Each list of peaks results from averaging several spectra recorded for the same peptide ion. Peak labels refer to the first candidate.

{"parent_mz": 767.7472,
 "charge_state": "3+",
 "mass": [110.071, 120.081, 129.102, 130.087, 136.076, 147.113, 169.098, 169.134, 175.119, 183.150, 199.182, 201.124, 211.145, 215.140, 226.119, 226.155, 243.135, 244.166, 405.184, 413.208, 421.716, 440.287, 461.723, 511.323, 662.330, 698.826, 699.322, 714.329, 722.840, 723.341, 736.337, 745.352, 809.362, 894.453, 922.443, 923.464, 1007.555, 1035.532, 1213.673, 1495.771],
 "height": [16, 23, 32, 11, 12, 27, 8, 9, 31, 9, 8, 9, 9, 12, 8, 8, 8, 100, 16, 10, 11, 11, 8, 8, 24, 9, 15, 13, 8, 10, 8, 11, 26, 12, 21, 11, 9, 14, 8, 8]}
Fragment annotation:
- y(1)+ +K, 147.113
- y(2)+ +P, 244.166
- y(4)+ +PV, 440.287
- y(5)+ +A, 511.323
- b(6)+, 662.330
- b(7)+ +M(+15.99), 809.362
- b(7)++, 405.184
- b(8)+ +L, 922.443
- b(8)++, 461.723
- b(9)+ +I, 1035.532
- y(1)-H2O+, 129.102
- y(1)-NH3+, 130.087
- y(2)-H2O+, 226.155
- y(10)-NH3+, 1007.555
- b(7)-CH4SO+, 745.352
- b(11)-CH4SO+, 1213.673
- a(8)+, 894.453
- internal AP, 169.098
- internal TI, 215.140
- internal LE, 243.135
- F immonium, 120.081
Leading candidate: RFDTAAM(+15.99)LILEANNTIAPVPK [90%]
Mods: oxidation on M7 | Bond coverage: 8 of 20 | Protein match: Probable L,D-transpeptidase YnhG (ynhG, P76193) | Taxon: Escherichia coli

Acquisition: The sample analysed here came from Escherichia coli. The fragments were produced by HCD.